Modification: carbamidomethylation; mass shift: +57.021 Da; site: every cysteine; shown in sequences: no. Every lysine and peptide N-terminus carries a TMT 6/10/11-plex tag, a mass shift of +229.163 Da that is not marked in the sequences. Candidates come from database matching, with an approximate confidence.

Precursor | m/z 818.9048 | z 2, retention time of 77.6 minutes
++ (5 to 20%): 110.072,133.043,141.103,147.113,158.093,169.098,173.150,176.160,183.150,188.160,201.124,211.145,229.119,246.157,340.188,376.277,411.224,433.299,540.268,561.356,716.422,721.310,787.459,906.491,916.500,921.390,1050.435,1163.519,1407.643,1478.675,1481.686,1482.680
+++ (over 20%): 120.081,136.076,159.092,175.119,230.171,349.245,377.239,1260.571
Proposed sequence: FPLEAEWCEAR
Match confidence: near certain
Other contenders: none found
Mods: only the fixed ones | Share of listed intensity explained: 72% | Backbone bonds with an ion: 8 of 10 | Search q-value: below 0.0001 | From protein: NADH dehydrogenase [ubiquinone] 1 alpha subcomplex subunit 10, mitochondrial (ND-42, P91929) | Protein's organism: Drosophila melanogaster | Observed mass: 1635.795 Da | Order not fixed by the main ion series: W7-E9
Assignments: imm. F 120.081, imm. C(cam) 133.043, y1-NH3 158.093, imm. W 159.092, y1 175.119, internal PL-CO 183.150, internal PL 211.145, cleaved tag 230.171, y2 246.157, internal PLE 340.188, a1 349.245, b1 377.239, internal PLEA 411.224, internal PLEAE 540.268, b4 716.422, y5 721.310, b5 787.459, b6 916.500, y7 921.390, y8 1050.435, y9 1163.519, y10 1260.571

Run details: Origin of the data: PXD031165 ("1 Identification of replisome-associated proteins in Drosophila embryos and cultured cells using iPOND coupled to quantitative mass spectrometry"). The sample under study is from Drosophila melanogaster. EdU pulse (about 10 min) or thymidine chase (30 min), formaldehyde fixation, click biotinylation, streptavidin capture; trypsin digestion, TMT10plex labelling, MudPIT LC-MS/MS on Exploris 480 (embryos) or Q Exactive HF (S2 cells), Proteome Discoverer search results. Sample conditions: extract: iPOND streptavidin pull-down of EdU-labelled nascent chromatin; multiplexed conditions: EdU pulse and thymidine chase replicates. Protein cleavage by trypsin. Method used for fragmentation: HCD.